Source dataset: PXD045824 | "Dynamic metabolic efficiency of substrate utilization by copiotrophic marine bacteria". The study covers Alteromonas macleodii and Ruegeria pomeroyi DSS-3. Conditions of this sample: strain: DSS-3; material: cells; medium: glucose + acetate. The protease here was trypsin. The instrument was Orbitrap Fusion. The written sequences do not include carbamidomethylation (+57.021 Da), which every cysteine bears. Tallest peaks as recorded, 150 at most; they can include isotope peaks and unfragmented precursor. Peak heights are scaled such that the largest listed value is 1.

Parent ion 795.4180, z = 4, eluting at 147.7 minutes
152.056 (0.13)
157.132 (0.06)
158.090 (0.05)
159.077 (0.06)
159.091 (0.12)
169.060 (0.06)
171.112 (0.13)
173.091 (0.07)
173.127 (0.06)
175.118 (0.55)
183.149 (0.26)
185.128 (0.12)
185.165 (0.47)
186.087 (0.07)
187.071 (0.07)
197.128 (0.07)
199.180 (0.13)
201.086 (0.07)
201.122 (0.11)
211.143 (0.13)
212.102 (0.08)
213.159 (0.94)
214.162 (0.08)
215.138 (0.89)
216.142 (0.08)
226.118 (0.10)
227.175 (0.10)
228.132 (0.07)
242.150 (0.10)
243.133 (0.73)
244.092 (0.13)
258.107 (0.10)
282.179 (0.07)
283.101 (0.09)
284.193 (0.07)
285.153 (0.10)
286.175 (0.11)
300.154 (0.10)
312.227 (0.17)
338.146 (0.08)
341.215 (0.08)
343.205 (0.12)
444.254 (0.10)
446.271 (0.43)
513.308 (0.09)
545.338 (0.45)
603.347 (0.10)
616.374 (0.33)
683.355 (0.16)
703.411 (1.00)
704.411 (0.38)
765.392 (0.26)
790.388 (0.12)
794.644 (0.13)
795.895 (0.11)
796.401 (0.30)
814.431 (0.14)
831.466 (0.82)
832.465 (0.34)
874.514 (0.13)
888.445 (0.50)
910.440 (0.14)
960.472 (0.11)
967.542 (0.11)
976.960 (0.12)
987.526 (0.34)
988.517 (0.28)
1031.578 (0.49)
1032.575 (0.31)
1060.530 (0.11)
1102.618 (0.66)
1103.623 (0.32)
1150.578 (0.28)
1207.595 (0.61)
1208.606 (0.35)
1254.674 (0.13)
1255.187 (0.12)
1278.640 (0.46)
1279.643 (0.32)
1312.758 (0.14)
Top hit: IEGNEQFAADVAHEIKNPLASLQSAVGTLR
P(correct): 0.90
Theoretical neutral mass: 3177.6418 Da
Mass error: +0.3 ppm
Share of listed intensity explained: 56%
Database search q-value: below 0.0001
Protein match: histidine kinase (chvG, Q5LVJ0)
Observed mass: 3177.643 Da
What each peak is: 157.132 is int. LA-CO; 158.090 is y1-NH3; 159.077 is int. AS; 169.060 is int. EG-H2O; 171.112 is int. VA; 173.127 is int. SL-CO; 175.118 is y1; 183.149 is int. PL-CO; 185.128 is int. LA; 187.071 is int. EG; 201.122 is int. SL; 211.143 is int. PL; 212.102 is int. NP; 215.138 is a2; 216.142 is a2 isotope; 228.132 is int. AVG; 242.150 is int. LQ; 243.133 is b2; 244.092 is int. NE; 258.107 is int. EQ; 282.179 is int. PLA; 300.154 is b3; 338.146 is int. AHE; 343.205 is y7-H2O²⁺; 446.271 is y4; 545.338 is y5; 616.374 is y6; 703.411 is y7; 704.411 is y7 isotope; 814.431 is y8-NH3; 831.466 is y8; 832.465 is y8 isotope; 967.542 is y18²⁺; 1031.578 is y10; 1032.575 is y10 isotope; 1102.618 is y11; 1103.623 is y11 isotope; 1254.674 is y24²⁺; 1255.187 is y24²⁺ isotope; 1312.758 is y13